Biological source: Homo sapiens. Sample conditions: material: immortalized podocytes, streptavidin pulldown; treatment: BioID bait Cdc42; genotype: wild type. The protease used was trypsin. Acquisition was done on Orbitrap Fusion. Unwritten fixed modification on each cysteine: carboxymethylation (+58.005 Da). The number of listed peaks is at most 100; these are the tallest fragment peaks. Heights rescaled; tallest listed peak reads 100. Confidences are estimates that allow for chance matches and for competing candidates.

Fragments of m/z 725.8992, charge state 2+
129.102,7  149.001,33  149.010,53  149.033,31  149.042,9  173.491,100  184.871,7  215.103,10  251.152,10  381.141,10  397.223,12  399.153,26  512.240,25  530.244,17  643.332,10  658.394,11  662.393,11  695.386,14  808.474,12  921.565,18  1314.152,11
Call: HHGPTITAKLYGR (about even, 60%) / none of these (about even, 40%)
Measured neutral mass: 1449.784 Da
Ions assigned:
ion	m/z
b5-H2O	512.240
b5	530.244
b6	643.332
y7	808.474
y8	921.565